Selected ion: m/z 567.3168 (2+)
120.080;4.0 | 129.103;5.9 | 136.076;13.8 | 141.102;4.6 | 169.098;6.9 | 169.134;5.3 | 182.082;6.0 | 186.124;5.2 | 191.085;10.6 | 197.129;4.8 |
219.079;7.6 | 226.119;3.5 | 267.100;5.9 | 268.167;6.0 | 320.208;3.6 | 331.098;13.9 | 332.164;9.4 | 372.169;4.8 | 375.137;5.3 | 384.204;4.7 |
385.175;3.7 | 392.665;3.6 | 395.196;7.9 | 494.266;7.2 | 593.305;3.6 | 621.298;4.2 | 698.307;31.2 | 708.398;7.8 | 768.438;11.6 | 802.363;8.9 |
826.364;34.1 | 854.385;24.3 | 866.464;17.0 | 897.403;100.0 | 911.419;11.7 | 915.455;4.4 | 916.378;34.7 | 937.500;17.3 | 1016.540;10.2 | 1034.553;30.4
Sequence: VPAGTTIVKTM(+15.99)
Match probability: 99%
Modified residues: oxidation on M11 | Calculated mass: 1132.6162 Da | Intensity explained: 24% | Backbone bonds with an ion: 7 of 10 | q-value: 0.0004
Ion assignments: a2 at 169.13 | b2 at 197.13 | internal PAG at 226.12 | y2 at 267.10 | b3 at 268.17 | y3 at 395.20 | y4 at 494.27 | y6 at 708.40 | y8 at 866.46 | y9 at 937.50 | y10-H2O at 1016.54 | y10 at 1034.55

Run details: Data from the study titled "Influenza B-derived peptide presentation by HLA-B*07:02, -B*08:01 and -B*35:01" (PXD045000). The sample comes from Homo sapiens. Sample details: strain: C1R.B*35:01; material: B-lymphoblastoid cells; genotype: transfected with HLA-B*35:01; treatment: uninfected; extract: HLA class I peptides immunopurified with W6/32 antibody; fraction: pool 5. No digest: the peptides were measured without adding a protease. Data were collected on Q Exactive.